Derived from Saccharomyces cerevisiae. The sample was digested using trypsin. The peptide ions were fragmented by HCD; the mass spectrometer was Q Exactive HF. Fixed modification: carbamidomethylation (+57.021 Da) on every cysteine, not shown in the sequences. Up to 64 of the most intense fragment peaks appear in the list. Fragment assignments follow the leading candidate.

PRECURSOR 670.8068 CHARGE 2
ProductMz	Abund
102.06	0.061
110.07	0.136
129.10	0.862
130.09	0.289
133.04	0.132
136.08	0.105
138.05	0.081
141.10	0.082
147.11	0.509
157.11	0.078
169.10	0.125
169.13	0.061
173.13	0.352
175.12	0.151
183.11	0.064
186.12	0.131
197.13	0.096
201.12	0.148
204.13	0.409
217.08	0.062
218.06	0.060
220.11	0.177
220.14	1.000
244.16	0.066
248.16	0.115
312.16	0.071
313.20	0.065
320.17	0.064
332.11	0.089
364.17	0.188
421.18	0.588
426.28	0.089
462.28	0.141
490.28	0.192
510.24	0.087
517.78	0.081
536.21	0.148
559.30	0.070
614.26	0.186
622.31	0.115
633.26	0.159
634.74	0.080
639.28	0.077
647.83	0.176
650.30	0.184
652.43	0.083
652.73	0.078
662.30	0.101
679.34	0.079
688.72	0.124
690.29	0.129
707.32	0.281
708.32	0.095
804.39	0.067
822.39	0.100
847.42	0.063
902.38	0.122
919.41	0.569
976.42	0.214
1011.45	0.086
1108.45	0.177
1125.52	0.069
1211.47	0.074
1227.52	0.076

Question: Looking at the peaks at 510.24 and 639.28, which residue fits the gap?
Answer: Delta = 129.04; match: glutamate (E) (residue mass 129.04).

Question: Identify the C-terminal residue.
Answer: Residue: lysine (K).

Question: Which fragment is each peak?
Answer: y1 +K 147.11, y2 +T 248.16, y4 +MM 510.24, y5 +E 639.28, y8 +DEK 1011.45, y10 +SE 1227.52, y10^2 614.26, b2 +IS 201.12, y1-H2O 129.10, y1-NH3 130.09, b2-H2O 183.11, b3-H2O 312.16, a2 173.13, precursor-NH3^2 662.30, internal SED 332.11, immonium E 102.06

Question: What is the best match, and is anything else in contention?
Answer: ISEDEKEMMTK
Posterior probability: 0.99

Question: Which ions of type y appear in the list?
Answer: y1, y2, y4, y5, y8 and y10.

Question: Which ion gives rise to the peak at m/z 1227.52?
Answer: For m/z 1227.52, the assignment is y10: the last 10 residues (SEDEKEMMTK), charge 1+.